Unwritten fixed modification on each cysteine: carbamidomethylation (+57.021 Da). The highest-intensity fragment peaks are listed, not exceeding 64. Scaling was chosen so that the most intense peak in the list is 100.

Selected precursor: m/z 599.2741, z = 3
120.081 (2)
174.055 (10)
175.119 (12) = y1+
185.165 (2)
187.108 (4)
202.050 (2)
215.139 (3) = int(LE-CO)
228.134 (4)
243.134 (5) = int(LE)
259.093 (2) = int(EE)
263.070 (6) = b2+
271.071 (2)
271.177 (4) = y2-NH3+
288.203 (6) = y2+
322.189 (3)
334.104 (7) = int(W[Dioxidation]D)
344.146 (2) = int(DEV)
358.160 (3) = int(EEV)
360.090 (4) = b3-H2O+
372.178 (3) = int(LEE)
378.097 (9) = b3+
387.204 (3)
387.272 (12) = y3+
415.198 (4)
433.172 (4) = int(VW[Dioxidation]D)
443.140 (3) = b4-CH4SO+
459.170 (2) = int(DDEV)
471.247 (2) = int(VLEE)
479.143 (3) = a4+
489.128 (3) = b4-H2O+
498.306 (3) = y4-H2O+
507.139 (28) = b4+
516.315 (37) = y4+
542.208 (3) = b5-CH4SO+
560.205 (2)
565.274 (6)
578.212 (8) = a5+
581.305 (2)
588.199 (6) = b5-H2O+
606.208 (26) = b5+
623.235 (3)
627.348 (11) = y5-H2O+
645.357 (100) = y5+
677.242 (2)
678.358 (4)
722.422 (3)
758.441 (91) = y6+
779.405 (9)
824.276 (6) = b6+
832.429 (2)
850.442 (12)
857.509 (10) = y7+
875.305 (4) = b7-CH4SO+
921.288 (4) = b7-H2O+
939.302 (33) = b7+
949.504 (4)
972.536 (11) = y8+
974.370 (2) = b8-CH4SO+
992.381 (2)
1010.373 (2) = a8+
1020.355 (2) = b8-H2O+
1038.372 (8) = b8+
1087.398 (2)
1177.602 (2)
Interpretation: M[Oxidation]DDEVW[Dioxidation]DVLEEVIR
ID confidence: fairly high, 90%
Mods: oxidation on M1 and dioxidation on W6; Molecular formula: C76H118N18O30S; Theoretical neutral mass: 1794.7982 Da; Mass error: +1.3 ppm; Matched intensity: 84%; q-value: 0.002; Precursor neutral mass: 1794.800 Da

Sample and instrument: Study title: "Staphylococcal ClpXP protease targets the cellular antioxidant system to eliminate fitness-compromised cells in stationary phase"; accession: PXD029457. Taxonomy: Staphylococcus aureus. The digestion used trypsin. The peptides were measured on Orbitrap Fusion Lumos.